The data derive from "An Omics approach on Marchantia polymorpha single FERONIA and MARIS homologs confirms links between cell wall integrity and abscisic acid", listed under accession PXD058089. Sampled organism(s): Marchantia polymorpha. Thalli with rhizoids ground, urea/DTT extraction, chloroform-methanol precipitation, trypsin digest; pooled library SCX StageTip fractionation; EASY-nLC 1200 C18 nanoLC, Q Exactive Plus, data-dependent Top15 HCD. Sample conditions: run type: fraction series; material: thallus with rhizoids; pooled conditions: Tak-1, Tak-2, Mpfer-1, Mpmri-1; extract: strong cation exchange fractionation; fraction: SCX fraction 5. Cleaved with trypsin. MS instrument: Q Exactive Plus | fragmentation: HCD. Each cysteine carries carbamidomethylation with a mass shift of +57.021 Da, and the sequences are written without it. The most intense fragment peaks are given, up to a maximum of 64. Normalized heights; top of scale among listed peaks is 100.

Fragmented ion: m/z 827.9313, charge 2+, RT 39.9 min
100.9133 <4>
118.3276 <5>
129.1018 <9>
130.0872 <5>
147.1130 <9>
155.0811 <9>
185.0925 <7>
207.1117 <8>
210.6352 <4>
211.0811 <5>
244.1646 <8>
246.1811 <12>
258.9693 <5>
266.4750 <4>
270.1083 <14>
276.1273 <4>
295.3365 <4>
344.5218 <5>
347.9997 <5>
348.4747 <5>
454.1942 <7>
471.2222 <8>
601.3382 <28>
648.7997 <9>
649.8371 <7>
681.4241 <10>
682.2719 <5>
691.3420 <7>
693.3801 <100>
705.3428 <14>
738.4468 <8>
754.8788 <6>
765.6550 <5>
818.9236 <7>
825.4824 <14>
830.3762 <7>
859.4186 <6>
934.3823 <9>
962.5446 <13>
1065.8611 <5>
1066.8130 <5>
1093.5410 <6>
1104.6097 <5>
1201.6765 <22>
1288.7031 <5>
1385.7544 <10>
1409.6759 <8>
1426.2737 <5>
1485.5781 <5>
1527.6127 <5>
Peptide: GPDPSPAAHSGPGPAIVK
Match probability: 0.99
Competing matches: none close
Modified residues: none
Monoisotopic mass: 1653.8475 Da
Intensity explained: 70%
Cleavages seen: 12 of 17
Protein match: MI domain-containing protein (AXG93_960s1220, A0A176VG49)
Position in protein: 210-227
Observed mass: 1653.848 Da
Peak annotations:
mz,ion
129.1018,y1-H2O
130.0872,y1-NH3
147.1130,y1
155.0811,b2
185.0925,PS internal
246.1811,y2
270.1083,b3
454.1942,b5
601.3382,y13²⁺
648.7997,b15²⁺
681.4241,y7
693.3801,y15²⁺
705.3428,b16²⁺
738.4468,y8
754.8788,b17²⁺
818.9236,prec-H2O²⁺
825.4824,y9
830.3762,b9
962.5446,y10
1104.6097,y12
1201.6765,y13
1288.7031,y14
1385.7544,y15
1409.6759,b16